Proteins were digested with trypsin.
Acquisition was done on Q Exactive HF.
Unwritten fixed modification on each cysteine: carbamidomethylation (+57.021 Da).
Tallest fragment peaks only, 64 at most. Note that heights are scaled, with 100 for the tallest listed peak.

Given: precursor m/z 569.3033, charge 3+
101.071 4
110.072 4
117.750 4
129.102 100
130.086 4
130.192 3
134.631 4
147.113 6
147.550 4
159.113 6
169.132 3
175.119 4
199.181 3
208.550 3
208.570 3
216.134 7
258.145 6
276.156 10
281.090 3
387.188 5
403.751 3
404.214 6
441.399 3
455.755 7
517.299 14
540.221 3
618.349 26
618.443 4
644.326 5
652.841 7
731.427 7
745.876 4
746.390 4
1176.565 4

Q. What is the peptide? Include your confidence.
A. SKSVKEDSNLTLQEK (confident, 99%)

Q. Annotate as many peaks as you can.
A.
mz,ion
101.071,imm. Q
129.102,y(1)-H2O
130.086,y(1)-NH3
147.113,y(1)
216.134,b(2)
258.145,y(2)-H2O
276.156,y(2)
387.188,y(3)-NH3
404.214,y(3)
517.299,y(4)
618.349,y(5)
644.326,y(11)-NH3++
652.841,y(11)++
731.427,y(6)
745.876,y(13)++
1176.565,y(10)